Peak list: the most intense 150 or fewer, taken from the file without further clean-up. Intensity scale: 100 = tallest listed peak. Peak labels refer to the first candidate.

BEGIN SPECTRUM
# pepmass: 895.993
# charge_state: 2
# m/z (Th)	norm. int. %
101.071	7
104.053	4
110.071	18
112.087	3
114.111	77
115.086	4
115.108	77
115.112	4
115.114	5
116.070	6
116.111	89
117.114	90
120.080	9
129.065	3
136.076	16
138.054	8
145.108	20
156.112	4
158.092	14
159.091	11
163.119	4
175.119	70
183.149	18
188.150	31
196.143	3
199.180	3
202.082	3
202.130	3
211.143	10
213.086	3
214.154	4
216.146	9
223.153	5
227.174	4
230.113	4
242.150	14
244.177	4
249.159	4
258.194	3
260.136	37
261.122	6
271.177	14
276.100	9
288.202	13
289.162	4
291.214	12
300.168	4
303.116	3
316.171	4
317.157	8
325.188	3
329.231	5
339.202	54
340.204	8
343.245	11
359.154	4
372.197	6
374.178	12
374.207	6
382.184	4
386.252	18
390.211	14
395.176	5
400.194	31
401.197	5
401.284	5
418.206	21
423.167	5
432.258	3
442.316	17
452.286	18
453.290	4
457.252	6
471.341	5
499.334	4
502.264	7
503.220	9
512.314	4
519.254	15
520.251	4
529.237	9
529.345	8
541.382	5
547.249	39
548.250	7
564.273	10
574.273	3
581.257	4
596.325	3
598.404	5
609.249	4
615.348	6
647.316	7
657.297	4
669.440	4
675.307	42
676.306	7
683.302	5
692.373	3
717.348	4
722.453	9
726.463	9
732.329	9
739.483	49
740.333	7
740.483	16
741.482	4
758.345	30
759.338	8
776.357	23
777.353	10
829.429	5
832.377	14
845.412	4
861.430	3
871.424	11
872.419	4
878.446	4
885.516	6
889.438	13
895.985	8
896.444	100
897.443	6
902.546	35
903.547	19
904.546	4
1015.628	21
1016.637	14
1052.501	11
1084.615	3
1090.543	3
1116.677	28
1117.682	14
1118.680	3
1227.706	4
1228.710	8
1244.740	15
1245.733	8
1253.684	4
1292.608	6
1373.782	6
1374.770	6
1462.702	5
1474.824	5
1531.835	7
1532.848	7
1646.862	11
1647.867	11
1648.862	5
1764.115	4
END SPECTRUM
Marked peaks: 175.12 y1 +R, 288.20 y2 +I, 401.28 y3 +I, 529.35 y4 +Q, 739.48 y6 +PI, 902.55 y7 +Y, 1015.63 y8 +I, 1116.68 y9 +T, 1244.74 y10 +Q, 1373.78 y11 +E, 1474.82 y12 +T, 1531.84 y13 +G, 260.14 b1 +[iTRAQ4plex]-D, 317.16 b2 +G, 418.21 b3 +T, 547.25 b4 +E, 675.31 b5 +Q, 776.36 b6 +T, 889.44 b7 +I, 1052.50 b8 +Y, 158.09 y1-NH3, 271.18 y2-NH3, 512.31 y4-NH3, 722.45 y6-NH3, 885.52 y7-NH3, 1227.71 y10-NH3, 400.19 b3-H2O, 529.24 b4-H2O, 657.30 b5-H2O, 758.35 b6-H2O, 871.42 b7-H2O, 289.16 a2, 390.21 a3, 519.25 a4, 647.32 a5, 183.15 internal PI-CO, 199.18 internal II-CO, 211.14 internal PI, 214.15 internal IQ-CO, 227.17 internal II, 230.11 internal QT, 242.15 internal IQ, 261.12 internal YP, 339.20 internal PIQ, 359.15 internal TEQ, 374.21 internal IYP, 452.29 internal PIQI, 502.26 internal YPIQ, 101.07 Q immonium, 112.09 R-NH3 immonium, 136.08 Y immonium, 145.11 tag ion, 114.11 reporter ion, 115.11 reporter ion, 115.11 reporter ion, 115.11 reporter ion, 116.11 reporter ion, 117.11 reporter ion, 340.20 internal PIQ 13C, 401.20 b3-H2O 13C, 453.29 internal PIQI 13C, 548.25 b4 13C, 676.31 b5 13C, 740.48 y6 13C, 741.48 y6 13C2, 903.55 y7 13C, 904.55 y7 13C2, 1016.64 y8 13C, 1117.68 y9 13C, 1118.68 y9 13C2, 1245.73 y10 13C, 1532.85 y13 13C
Leading candidate: [iTRAQ4plex]-DGTEQTIYPIQIIR
Conf.: confident
PTMs: an iTRAQ 4-plex tag on the N-terminus
Formula: C77[13C]3H131N20[15N]O25
Intensity explained: 68%
Backbone bonds with an ion: 12 of 13
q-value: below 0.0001
Protein: Probable inactive serine protease 37 (Prss37, Q9DAA4)
Location: 74-87
Taxon: Mus musculus
Neutral mass: 1789.971 Da
Residues whose order the peaks leave open: P9-I10

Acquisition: Organism: Mus musculus. Experimental condition: material: sperm; itraq mix: Cmtm4 knockout and wild type. The enzyme used for digestion was trypsin. Spectra from Q Exactive.